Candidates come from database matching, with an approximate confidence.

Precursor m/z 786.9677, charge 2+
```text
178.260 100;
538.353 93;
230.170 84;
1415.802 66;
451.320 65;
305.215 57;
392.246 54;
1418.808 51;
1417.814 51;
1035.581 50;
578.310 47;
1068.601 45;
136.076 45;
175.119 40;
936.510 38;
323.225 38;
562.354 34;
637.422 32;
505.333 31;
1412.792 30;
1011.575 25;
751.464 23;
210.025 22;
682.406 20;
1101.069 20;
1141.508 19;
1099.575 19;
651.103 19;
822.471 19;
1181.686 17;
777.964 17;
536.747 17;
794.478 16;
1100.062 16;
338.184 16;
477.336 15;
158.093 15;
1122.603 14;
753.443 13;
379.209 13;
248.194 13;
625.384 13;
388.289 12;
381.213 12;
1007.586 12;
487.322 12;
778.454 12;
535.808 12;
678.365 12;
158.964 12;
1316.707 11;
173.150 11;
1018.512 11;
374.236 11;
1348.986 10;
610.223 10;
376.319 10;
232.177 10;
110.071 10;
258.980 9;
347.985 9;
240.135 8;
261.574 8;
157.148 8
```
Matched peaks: 136.076: imm(Y), 305.215: tag ion, 392.246: b1, 451.320: y1, 477.336: a2, 487.322: b2-H2O, 505.333: b2, 538.353: y2, 562.354: b3, 637.422: y3, 751.464: y4, 777.964: prec-H2O++, 778.454: prec-NH3++, 794.478: a5, 822.471: b5, 936.510: b6, 1007.586: a7, 1011.575: y6, 1035.581: b7, 1068.601: y7, 1122.603: b8, 1181.686: y8
Proposed sequence: [+304.2071]-SLGPYNVSK[+304.2071]
Reliability: confident
Close rivals: none found
Mods: a TMTpro tag on the N-terminus and a TMTpro tag on K9
Calculated mass: 1571.9168 Da
Share of listed intensity explained: 44%
Bonds covered: 7 of 8
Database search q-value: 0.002
Protein: Dehydrogenase/reductase SDR family member 4 (Dhrs4, Q99LB2)
Organism: Mus musculus
Peptide ends: one end was not made by the enzyme
Residues the ladder does not order: P4-Y5

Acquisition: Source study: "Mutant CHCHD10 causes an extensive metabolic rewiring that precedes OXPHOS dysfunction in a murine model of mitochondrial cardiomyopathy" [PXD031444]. Taxonomy: Mus musculus. Sample conditions: material: heart. The digesting enzyme was trypsin. Mass spectrometer Orbitrap Fusion Lumos, fragmentation HCD.